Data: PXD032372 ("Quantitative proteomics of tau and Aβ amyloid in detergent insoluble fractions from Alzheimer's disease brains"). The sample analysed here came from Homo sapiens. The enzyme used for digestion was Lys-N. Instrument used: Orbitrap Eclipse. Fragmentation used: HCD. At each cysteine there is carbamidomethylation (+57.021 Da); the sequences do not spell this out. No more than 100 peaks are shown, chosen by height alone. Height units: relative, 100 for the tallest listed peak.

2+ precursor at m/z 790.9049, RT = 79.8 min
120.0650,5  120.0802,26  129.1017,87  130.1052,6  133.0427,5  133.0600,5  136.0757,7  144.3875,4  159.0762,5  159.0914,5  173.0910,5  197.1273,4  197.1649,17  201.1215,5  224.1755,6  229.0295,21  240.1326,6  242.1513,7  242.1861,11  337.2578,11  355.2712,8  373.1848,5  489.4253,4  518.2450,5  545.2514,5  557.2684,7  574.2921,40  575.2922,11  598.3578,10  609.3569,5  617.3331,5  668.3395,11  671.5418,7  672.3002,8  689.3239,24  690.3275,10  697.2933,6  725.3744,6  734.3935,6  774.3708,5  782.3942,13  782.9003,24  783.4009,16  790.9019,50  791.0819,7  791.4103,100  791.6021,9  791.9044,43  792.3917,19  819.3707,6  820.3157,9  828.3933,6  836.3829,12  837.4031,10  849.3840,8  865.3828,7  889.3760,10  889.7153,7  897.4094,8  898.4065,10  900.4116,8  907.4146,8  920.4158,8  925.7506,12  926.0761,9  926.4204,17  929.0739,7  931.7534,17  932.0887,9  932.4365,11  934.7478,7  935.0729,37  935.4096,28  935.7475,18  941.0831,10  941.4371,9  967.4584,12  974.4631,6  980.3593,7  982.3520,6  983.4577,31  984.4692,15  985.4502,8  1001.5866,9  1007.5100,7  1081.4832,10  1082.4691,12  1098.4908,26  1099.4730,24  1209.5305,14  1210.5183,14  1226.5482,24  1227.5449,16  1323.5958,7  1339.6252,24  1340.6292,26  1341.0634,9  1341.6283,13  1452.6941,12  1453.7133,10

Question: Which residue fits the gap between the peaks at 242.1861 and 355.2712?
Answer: Gap 113.0851: leucine or isoleucine (L/I), residue mass 113.0841.

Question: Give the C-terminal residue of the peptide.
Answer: Asparagine, written N.

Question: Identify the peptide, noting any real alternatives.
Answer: KLLQDFFN[Deamidated]GRDLN
Estimated confidence: 99%

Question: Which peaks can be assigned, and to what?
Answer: parent²⁺ = 790.9019; y5 = 574.2921; y8 = 983.4577; imm F = 120.0802; y11 13C = 1340.6292; y9 = 1098.4908; y11 = 1339.6252; y10 = 1226.5482; parent-NH3²⁺ 13C = 782.9003; y6 = 689.3239; parent-NH3²⁺ 13C2 = 783.4009; y10 13C = 1227.5449; y8 13C = 984.4692; y10-NH3 = 1209.5305; y11 13C2 = 1341.6283; parent-NH3²⁺ = 782.3942; y12 = 1452.6941; y7 = 836.3829; b2 = 242.1861; y5 13C = 575.2922; b11²⁺ = 668.3395; b3-H2O = 337.2578; y6 13C = 690.3275; b5 = 598.3578; b3 = 355.2712; y6-NH3 = 672.3002; y5-NH3 = 557.2684; b8 = 1007.5100; y7-NH3 = 819.3707; b2-H2O = 224.1755; y1 = 133.0600